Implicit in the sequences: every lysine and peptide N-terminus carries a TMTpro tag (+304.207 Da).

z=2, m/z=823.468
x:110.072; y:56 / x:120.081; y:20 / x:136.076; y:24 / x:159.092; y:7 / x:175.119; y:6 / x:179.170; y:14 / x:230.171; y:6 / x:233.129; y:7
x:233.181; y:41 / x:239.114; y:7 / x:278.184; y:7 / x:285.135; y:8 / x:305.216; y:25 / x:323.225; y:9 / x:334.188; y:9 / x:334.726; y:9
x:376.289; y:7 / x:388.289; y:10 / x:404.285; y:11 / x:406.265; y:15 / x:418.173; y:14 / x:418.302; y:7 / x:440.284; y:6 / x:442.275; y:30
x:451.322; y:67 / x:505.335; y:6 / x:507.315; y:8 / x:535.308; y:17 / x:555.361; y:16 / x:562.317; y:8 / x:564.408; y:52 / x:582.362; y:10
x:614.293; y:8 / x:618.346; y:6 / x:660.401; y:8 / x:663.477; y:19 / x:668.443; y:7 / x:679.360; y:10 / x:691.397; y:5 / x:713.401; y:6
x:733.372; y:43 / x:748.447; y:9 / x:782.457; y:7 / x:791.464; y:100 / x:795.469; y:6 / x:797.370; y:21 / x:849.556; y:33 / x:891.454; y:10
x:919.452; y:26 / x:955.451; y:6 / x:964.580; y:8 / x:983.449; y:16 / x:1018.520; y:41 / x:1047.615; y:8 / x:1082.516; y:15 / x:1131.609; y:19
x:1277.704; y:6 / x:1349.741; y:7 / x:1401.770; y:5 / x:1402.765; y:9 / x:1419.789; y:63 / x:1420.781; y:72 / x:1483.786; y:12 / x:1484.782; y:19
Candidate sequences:
1) TEM[Oxidation]DWVLK 90%
Molecular formula: C62[13C]14H122N12[15N]4O21S; Monoisotopic mass: 1644.9042 Da; Protein: Heterogeneous nuclear ribonucleoprotein F (Hnrnpf, Q9Z2X1); Neutral mass: 1644.921 Da
Peak identities: immonium W at 159.092, intact tag at 305.216, b1 at 406.265, y1 at 451.322, a2 at 507.315, b2 at 535.308, y2 at 564.408, b3-CH4SO at 618.346, y3 at 663.477, b4-CH4SO at 733.372, precursor-CH4SO^2 at 791.464, b4 at 797.370, y4 at 849.556, b5-CH4SO at 919.452, a5 at 955.451, y5 at 964.580, b5 at 983.449, b6-CH4SO at 1018.520, y6-CH4SO at 1047.615, b6 at 1082.516, b7-CH4SO at 1131.609

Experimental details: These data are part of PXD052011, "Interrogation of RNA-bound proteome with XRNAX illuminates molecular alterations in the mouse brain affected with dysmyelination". Species of origin: Mus musculus. Trizol phase separation; XRNAX interphase extraction after 254 nm UV crosslinking, silica purification, RNase A; trypsin digestion, on-column TMT labelling, high-pH fractionation; nano-LC PepMap C18, Q Exactive HF-X, HCD, data-dependent acquisition. Experimental condition: material: whole brain. Digestion of the proteins employed trypsin. Mass spectrometer Q Exactive HF-X, fragmentation HCD.